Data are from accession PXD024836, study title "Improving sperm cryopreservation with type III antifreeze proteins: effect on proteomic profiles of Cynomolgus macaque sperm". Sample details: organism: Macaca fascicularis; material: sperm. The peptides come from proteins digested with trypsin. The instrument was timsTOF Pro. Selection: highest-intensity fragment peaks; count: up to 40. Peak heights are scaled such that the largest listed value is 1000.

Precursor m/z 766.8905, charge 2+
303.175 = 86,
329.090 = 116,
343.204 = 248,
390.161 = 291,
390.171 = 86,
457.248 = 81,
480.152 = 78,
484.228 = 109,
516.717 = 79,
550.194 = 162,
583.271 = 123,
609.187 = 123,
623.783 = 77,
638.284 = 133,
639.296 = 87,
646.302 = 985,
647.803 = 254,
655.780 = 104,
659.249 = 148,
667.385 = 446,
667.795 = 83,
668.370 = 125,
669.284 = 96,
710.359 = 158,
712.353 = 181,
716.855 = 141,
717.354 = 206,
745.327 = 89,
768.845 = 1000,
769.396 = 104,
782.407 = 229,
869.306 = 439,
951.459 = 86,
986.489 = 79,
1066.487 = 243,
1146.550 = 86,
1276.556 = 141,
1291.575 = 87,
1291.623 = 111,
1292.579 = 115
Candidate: LKPQDLEMQFQR, 70%
Precursor neutral mass: 1531.766 Da
Fragment annotation: 303.175: y2 | 583.271: int(PQDLE) | 646.302: y10^2 | 710.359: y11^2 | 951.459: y7 | 1066.487: y8 | 1291.623: y10